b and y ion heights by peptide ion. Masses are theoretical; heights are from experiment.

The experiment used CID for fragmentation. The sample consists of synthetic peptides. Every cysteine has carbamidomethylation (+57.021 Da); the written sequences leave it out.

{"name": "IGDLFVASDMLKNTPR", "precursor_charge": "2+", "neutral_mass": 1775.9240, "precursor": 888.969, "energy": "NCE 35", "Mz": [272.172, 286.140, 373.219, 399.224, 487.262, 531.274, 546.292, 566.793, 615.357, 616.327, 645.361, 689.861, 716.398, 728.441, 746.403, 753.387, 803.917, 832.427, 859.482, 918.457, 974.509, 1049.497, 1061.541, 1132.578, 1162.581, 1231.646, 1290.676, 1378.715, 1404.719, 1491.799, 1505.767, 1602.820, 1606.826, 1663.847], "abundance": [327, 734, 1087, 276, 2312, 267, 826, 310, 2888, 1846, 1019, 1339, 791, 1444, 5161, 564, 1587, 1516, 4755, 948, 2096, 782, 6728, 9999, 687, 5097, 504, 1699, 628, 73, 799, 119, 37, 10], "label": ["y2", "b3", "y3", "b4", "y4", "y9^2", "b5", "y10^2", "y5", "y11^2", "b6", "y12^2", "b7", "y6", "y13^2", "b14^2", "y14^2", "y15^2", "y7", "b9", "y8", "b10", "y9", "y10", "b11", "y11", "b12", "y12", "b13", "y13", "b14", "b15", "y14", "y15"]}

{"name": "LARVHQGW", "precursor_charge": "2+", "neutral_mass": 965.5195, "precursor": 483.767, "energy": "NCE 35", "Mz": [185.128, 205.097, 262.119, 264.122, 289.182, 341.230, 353.211, 381.722, 390.177, 391.706, 427.225, 440.298, 527.236, 577.357, 626.305, 705.415, 762.437, 782.406, 853.443], "abundance": [139, 1644, 1612, 23, 520, 1079, 7045, 6879, 2954, 895, 705, 1393, 1016, 9999, 545, 3008, 1078, 424, 115], "label": ["b2", "y1", "y2", "y4^2", "b5^2", "b3", "b6^2", "b7^2", "y3", "y6^2", "y7^2", "b4", "y4", "b5", "y5", "b6", "b7", "y6", "y7"]}

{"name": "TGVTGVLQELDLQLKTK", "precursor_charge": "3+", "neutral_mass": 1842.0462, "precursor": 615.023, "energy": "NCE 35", "Mz": [245.173, 248.160, 258.145, 359.193, 365.745, 376.255, 416.214, 423.258, 479.800, 489.340, 515.282, 544.322, 608.351, 617.398, 628.366, 664.893, 714.427, 730.482, 742.938, 756.425, 798.454, 842.996, 845.509, 885.468, 958.593, 998.552, 1087.636, 1113.579, 1215.694, 1328.778, 1354.721, 1467.805], "abundance": [7, 92, 1197, 655, 121, 66, 97, 62, 180, 128, 279, 182, 276, 22, 90, 2080, 1625, 226, 9999, 32, 142, 8402, 216, 44, 74, 17, 58, 53, 21, 5, 15, 12], "label": ["y4^2", "y2", "b3", "b4", "y6^2", "y3", "b5", "y7^2", "y8^2", "y4", "b6", "y9^2", "y10^2", "y5", "b7", "y11^2", "y12^2", "y6", "y13^2", "b8", "b15^2", "y15^2", "y7", "b9", "y8", "b10", "y9", "b11", "y10", "y11", "b13", "b14"]}

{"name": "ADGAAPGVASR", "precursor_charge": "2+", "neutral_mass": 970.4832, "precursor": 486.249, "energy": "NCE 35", "Mz": [175.119, 187.071, 244.093, 245.143, 262.151, 293.669, 315.130, 329.188, 333.188, 364.706, 386.167, 393.217, 432.257, 450.730, 540.241, 586.331, 639.310, 657.368, 710.347, 728.405, 785.426, 797.379, 900.453], "abundance": [38, 185, 481, 76, 201, 471, 1142, 244, 778, 6, 3862, 503, 81, 138, 27, 9999, 514, 2741, 152, 143, 592, 43, 11], "label": ["y1", "b2", "b3", "y5^2", "y2", "y6^2", "b4", "y7^2", "y3", "y8^2", "b5", "y9^2", "y4", "y10^2", "b7", "y6", "b8", "y7", "b9", "y8", "y9", "b10", "y10"]}

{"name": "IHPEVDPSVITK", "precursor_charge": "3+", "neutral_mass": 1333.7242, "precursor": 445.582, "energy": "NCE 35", "Mz": [126.079, 147.113, 181.126, 239.126, 248.160, 251.150, 288.661, 322.703, 346.174, 348.203, 361.245, 380.216, 438.217, 460.313, 477.246, 487.751, 494.271, 542.798, 547.345, 576.314, 594.817, 611.327, 644.398, 691.341, 759.425, 788.394, 858.493, 875.426, 974.494, 987.536], "abundance": [3, 79, 45, 50, 110, 3913, 176, 978, 2705, 68, 297, 297, 79, 124, 532, 55, 69, 9999, 268, 621, 117, 493, 622, 1061, 35, 5, 34, 9, 8, 19], "label": ["b2^2", "y1", "y3^2", "b4^2", "y2", "b2", "b5^2", "y6^2", "b6^2", "b3", "y3", "y7^2", "b8^2", "y4", "b4", "b9^2", "y9^2", "y10^2", "y5", "b5", "b11^2", "y11^2", "y6", "b6", "y7", "b7", "y8", "b8", "b9", "y9"]}

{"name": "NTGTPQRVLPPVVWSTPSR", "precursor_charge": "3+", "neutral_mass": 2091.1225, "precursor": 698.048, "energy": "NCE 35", "Mz": [216.098, 230.629, 262.151, 273.119, 274.145, 359.204, 367.185, 374.167, 378.193, 416.719, 427.728, 460.251, 466.253, 471.220, 484.270, 514.780, 532.796, 547.283, 563.306, 581.322, 599.278, 619.848, 630.857, 669.382, 680.391, 733.363, 747.433, 755.379, 773.430, 811.462, 816.946, 832.431, 854.448, 859.989, 867.470, 910.513, 915.997, 931.500, 939.023, 967.532, 989.547, 1028.552, 1064.585, 1125.605, 1161.637, 1238.689, 1260.706, 1359.774], "abundance": [50, 11, 48, 6, 12, 288, 92, 240, 67, 111, 303, 500, 294, 154, 1618, 99, 497, 752, 9999, 213, 208, 395, 1080, 966, 3569, 983, 146, 117, 1189, 193, 966, 529, 470, 2055, 620, 302, 190, 159, 1304, 4116, 126, 568, 48, 2807, 32, 59, 59, 45], "label": ["b2", "y4^2", "y2", "b3", "y5^2", "y3", "y6^2", "b4", "b7^2", "y7^2", "b8^2", "y4", "y8^2", "b5", "b9^2", "y9^2", "b10^2", "y5", "y10^2", "b11^2", "b6", "y11^2", "b12^2", "y12^2", "b13^2", "y6", "y13^2", "b7", "b14^2", "y14^2", "b15^2", "y7", "b8", "y15^2", "b16^2", "y16^2", "b17^2", "y8", "y17^2", "b9", "y18^2", "y9", "b10", "y10", "b11", "y11", "b12", "b13"]}

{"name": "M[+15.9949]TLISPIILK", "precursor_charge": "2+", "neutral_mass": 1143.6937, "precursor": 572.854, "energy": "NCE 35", "Mz": [249.090, 260.197, 362.174, 373.281, 392.271, 448.813, 475.258, 486.365, 499.336, 562.291, 583.418, 659.343, 670.450, 772.427, 783.534, 885.511, 896.618, 997.666, 998.595], "abundance": [4194, 740, 3112, 401, 19, 202, 2556, 903, 48, 257, 926, 23, 7602, 153, 9999, 672, 3869, 544, 588], "label": ["b2", "y2", "b3", "y3", "y7^2", "y8^2", "b4", "y4", "y9^2", "b5", "y5", "b6", "y6", "b7", "y7", "b8", "y8", "y9", "b9"]}

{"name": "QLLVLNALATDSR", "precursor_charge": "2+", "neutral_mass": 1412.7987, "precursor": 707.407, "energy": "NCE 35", "Mz": [242.150, 262.151, 355.234, 367.196, 377.178, 424.217, 454.302, 478.226, 480.759, 530.293, 549.263, 567.386, 586.835, 643.377, 662.347, 681.429, 733.384, 752.466, 847.427, 865.551, 936.588, 960.511, 1037.635, 1059.579, 1152.662, 1172.663, 1239.694, 1285.747], "abundance": [829, 2267, 2384, 59, 837, 65, 1733, 2815, 376, 748, 6508, 1138, 565, 310, 5439, 1825, 5585, 857, 9208, 1500, 994, 9999, 484, 3908, 918, 2888, 265, 31], "label": ["b2", "y2", "b3", "y7^2", "y3", "y8^2", "b4", "y4", "y9^2", "y10^2", "y5", "b5", "y11^2", "y12^2", "y6", "b6", "y7", "b7", "y8", "b8", "b9", "y9", "b10", "y10", "b11", "y11", "b12", "y12"]}

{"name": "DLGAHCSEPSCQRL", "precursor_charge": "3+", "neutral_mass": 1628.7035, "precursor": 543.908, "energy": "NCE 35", "Mz": [229.118, 286.140, 288.203, 288.650, 327.637, 332.166, 357.177, 380.692, 416.262, 435.674, 445.213, 484.201, 494.236, 527.717, 568.745, 576.292, 607.732, 637.274, 654.266, 663.324, 671.761, 672.793, 701.304, 741.298, 749.812, 760.377, 870.341, 889.420, 967.394, 976.452, 1054.426, 1136.482], "abundance": [1036, 220, 309, 309, 244, 64, 317, 9999, 589, 2946, 310, 1526, 1074, 1005, 215, 1039, 500, 592, 1673, 908, 289, 285, 6816, 632, 850, 3701, 5629, 59, 12, 26, 26, 6], "label": ["b2", "b3", "y2", "y4^2", "b6^2", "y5^2", "b4", "y6^2", "y3", "b8^2", "y7^2", "b9^2", "b5", "b10^2", "y9^2", "y4", "b11^2", "y10^2", "b6", "y5", "b12^2", "y11^2", "y12^2", "b7", "b13^2", "y6", "b8", "y7", "b9", "y8", "b10", "y9"]}

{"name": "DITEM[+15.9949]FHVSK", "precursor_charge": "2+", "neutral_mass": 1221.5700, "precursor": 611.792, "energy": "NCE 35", "Mz": [229.118, 234.145, 309.174, 330.166, 333.213, 382.692, 445.689, 447.213, 459.209, 470.272, 495.223, 497.737, 554.279, 606.244, 617.341, 753.312, 764.376, 890.371, 893.419, 989.440, 994.466, 1076.472], "abundance": [740, 1395, 6, 485, 1369, 344, 31, 256, 268, 1880, 36, 9999, 1181, 7, 1041, 400, 2478, 1734, 2189, 2822, 4890, 944], "label": ["b2", "y2", "y5^2", "b3", "y3", "y6^2", "b7^2", "y7^2", "b4", "y4", "b8^2", "y8^2", "y9^2", "b5", "y5", "b6", "y6", "b7", "y7", "b8", "y8", "b9"]}

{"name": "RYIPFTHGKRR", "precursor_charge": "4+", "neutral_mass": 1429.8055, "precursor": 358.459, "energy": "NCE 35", "Mz": [111.078, 153.777, 160.589, 166.114, 175.119, 217.132, 218.470, 230.161, 252.153, 258.672, 265.658, 301.175, 320.172, 331.220, 333.526, 339.192, 367.538, 371.221, 377.725, 389.716, 419.572, 425.575, 433.256, 451.259, 458.245, 459.315, 486.756, 499.786, 516.336, 530.309, 550.804, 556.328, 677.377, 778.425], "abundance": [4, 2, 1, 34, 738, 133, 193, 31, 304, 184, 926, 52, 2639, 112, 9999, 277, 59, 76, 4257, 165, 268, 335, 4973, 3742, 231, 176, 76, 6196, 53, 77, 22, 129, 171, 8], "label": ["y2^3", "y3^3", "b2^2", "y2^2", "y1", "b3^2", "y5^3", "y3^2", "y6^3", "y4^2", "b4^2", "y7^3", "b2", "y2", "y8^3", "b5^2", "b9^3", "y9^3", "y6^2", "b6^2", "b10^3", "y10^3", "b3", "y7^2", "b7^2", "y3", "b8^2", "y8^2", "y4", "b4", "b9^2", "y9^2", "b5", "b6"]}

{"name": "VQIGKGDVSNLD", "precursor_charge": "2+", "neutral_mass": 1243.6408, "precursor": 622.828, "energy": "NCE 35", "Mz": [228.134, 247.129, 341.218, 361.172, 398.240, 399.229, 424.211, 448.204, 499.767, 509.264, 526.335, 547.272, 556.309, 573.293, 583.356, 662.299, 698.383, 719.321, 797.452, 847.416, 884.484, 904.437, 998.527, 1017.521, 1111.611, 1145.580], "abundance": [2727, 1023, 1515, 312, 254, 79, 12, 1366, 2179, 475, 776, 4294, 9999, 729, 178, 66, 815, 460, 3711, 333, 1529, 3603, 2973, 6596, 52, 25], "label": ["b2", "y2", "b3", "y3", "b4", "b8^2", "y8^2", "y4", "b10^2", "y10^2", "b5", "y5", "b11^2", "y11^2", "b6", "y6", "b7", "y7", "b8", "y8", "b9", "y9", "b10", "y10", "b11", "y11"]}

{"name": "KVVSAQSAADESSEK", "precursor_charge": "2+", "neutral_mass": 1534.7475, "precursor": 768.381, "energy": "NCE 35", "Mz": [228.171, 276.155, 327.239, 363.187, 383.167, 386.222, 414.271, 450.219, 462.201, 479.254, 485.308, 526.231, 579.262, 587.291, 605.265, 613.367, 654.799, 694.289, 695.328, 700.399, 704.334, 771.436, 836.363, 842.473, 923.395, 957.500, 1051.454, 1086.543, 1122.491, 1173.575, 1209.523, 1260.607, 1308.591, 1389.649, 1407.660], "abundance": [265, 202, 1141, 862, 28, 545, 705, 2712, 80, 263, 1892, 249, 6298, 121, 142, 2204, 504, 2442, 799, 1323, 736, 233, 3667, 1664, 9076, 5776, 3845, 2396, 4599, 987, 9999, 510, 9433, 1775, 3430], "label": ["b2", "y2", "b3", "y3", "y7^2", "b8^2", "b4", "y4", "y9^2", "b10^2", "b5", "y10^2", "y5", "b12^2", "y12^2", "b6", "y13^2", "y6", "b14^2", "b7", "y14^2", "b8", "y8", "b9", "y9", "b10", "y10", "b11", "y11", "b12", "y12", "b13", "y13", "b14", "y14"]}